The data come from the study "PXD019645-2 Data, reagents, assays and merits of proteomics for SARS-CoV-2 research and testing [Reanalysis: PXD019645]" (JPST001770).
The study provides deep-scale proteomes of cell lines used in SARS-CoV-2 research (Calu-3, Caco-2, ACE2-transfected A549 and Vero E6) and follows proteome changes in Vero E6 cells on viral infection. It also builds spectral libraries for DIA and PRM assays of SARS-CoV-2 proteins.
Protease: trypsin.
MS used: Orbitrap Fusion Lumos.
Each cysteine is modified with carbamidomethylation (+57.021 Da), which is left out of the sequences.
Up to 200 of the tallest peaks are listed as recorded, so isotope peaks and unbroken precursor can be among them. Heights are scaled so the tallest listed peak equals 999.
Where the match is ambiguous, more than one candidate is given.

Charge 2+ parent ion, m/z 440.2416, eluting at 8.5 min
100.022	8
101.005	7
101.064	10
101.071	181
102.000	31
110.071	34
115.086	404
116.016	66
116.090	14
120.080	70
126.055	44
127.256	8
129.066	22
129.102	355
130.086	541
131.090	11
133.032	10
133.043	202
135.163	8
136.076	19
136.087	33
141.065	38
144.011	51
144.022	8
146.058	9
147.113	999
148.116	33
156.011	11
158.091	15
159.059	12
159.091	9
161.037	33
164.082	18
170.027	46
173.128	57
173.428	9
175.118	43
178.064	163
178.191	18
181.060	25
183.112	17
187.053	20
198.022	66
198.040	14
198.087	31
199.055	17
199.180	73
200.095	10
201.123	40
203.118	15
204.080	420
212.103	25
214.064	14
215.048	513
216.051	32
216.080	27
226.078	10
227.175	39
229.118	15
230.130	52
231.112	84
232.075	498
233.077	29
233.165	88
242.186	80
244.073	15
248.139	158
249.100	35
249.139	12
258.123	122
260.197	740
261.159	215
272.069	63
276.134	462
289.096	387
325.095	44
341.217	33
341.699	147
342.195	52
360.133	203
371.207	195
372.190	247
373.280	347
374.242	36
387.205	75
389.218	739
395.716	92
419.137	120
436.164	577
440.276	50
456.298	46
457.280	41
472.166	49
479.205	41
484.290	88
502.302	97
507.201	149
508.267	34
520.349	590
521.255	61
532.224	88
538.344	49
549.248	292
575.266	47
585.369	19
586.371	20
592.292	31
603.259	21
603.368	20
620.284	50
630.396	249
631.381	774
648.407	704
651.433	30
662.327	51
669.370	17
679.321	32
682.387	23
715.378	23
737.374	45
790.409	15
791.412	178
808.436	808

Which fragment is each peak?
101.07 Imm-Q | 120.08 Imm-F | 129.10 y1-H2O | 130.09 y1-NH3 | 131.09 y1-NH3 isotope | 133.04 Imm-C(cam) | 147.11 y1 | 148.12 y1 isotope | 199.18 internal LI-CO | 204.08 a2 | 214.06 b2-H2O | 227.18 internal LI | 232.08 b2 | 233.08 b2 isotope | 233.17 internal FL-CO | 242.19 y2-H2O | 248.14 internal QF-CO | 260.20 y2 | 261.16 internal FL | 276.13 internal QF | 289.10 internal CQ | 360.13 b3 | 373.28 y3 | 374.24 internal FLI | 389.22 internal QFL | 436.16 internal CQF | 479.21 a4 | 502.30 internal QFLI | 507.20 b4 | 520.35 y4 | 549.25 internal CQFL | 592.29 a5 | 603.26 b5-NH3 | 620.28 b5 | 631.38 y5-NH3 | 648.41 y5 | 791.41 y6-NH3 | 808.44 y6

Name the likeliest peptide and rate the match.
{"ACQFLIK": "99%"}

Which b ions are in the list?
b2, b3, b4 and b5.

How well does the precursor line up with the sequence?
Against the calculated m/z of 440.2415, the error is +0.3 ppm.

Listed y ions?
y1, y2, y3, y4, y5 and y6.

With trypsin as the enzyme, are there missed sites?
None were missed.